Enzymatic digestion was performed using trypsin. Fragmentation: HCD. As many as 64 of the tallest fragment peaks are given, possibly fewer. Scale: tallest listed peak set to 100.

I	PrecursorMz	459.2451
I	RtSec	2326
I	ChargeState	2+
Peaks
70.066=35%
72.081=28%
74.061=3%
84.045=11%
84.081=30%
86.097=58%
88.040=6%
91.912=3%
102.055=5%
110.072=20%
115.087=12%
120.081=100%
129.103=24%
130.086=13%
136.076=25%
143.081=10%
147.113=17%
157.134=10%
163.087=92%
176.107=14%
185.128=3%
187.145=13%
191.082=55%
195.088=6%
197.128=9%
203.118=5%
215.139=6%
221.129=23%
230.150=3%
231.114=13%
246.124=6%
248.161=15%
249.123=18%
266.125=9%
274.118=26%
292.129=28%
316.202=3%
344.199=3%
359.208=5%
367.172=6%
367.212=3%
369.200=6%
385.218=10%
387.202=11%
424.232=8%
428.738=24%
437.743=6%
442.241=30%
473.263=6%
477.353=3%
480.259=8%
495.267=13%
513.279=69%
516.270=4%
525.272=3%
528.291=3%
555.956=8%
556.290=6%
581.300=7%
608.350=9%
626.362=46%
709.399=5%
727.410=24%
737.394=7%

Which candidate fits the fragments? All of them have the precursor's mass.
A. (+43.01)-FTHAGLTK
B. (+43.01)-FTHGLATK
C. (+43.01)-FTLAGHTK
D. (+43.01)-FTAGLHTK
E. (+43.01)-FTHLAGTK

Choose C, (+43.01)-FTLAGHTK. b and y ions matched to peaks: 6 for A, 6 for B, 9 for C, 7 for D and 6 for E.

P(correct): 99%
Fragment assignments: {"147.113": "y1", "248.161": "y2", "385.218": "y3", "442.241": "y4", "513.279": "y5", "626.362": "y6", "727.410": "y7", "191.082": "b1", "292.129": "b2", "129.103": "y1-H2O", "130.086": "y1-NH3", "230.150": "y2-H2O", "367.212": "y3-H2O", "424.232": "y4-H2O", "495.267": "y5-H2O", "608.350": "y6-H2O", "709.399": "y7-H2O", "274.118": "b2-H2O", "387.202": "b3-H2O", "163.087": "a1", "157.134": "int LA-CO", "185.128": "int LA", "187.145": "int TL-CO", "195.088": "int GH", "197.128": "int TL-H2O", "215.139": "int TL", "266.125": "int AGH", "367.172": "int AGHT", "74.061": "immonium T", "84.081": "immonium K-NH3", "86.097": "immonium L/I", "110.072": "immonium H", "120.081": "immonium F"}